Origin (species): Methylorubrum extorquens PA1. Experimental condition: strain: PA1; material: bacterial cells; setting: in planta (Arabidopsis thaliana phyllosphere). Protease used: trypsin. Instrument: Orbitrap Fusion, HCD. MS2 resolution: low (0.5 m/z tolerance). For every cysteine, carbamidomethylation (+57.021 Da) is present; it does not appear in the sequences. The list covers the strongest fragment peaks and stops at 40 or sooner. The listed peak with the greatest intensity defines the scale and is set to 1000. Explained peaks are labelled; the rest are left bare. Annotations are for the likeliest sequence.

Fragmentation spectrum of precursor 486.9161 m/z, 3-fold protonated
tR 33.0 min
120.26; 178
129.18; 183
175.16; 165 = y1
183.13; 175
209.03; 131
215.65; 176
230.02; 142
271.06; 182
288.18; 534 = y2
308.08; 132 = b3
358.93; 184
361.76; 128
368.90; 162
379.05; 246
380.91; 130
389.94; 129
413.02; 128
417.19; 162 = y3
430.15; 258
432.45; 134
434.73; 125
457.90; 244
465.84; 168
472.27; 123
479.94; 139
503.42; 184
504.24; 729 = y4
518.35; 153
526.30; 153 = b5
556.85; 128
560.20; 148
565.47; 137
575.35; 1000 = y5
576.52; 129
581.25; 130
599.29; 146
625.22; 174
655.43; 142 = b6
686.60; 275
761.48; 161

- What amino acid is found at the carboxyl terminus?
  R, arginine.

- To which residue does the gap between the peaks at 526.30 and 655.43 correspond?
  Spacing 129.13 -> glutamate (E), residue mass 129.04.

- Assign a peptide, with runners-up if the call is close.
  LGHAFETQASEIR - 99%

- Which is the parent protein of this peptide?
  Apolipoprotein A1/A4/E (TK0001_0848, A0A2N9AJV8), residues 1449 to 1461 (shared; other genes: 1).

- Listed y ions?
  y1, y2, y3, y4 and y5.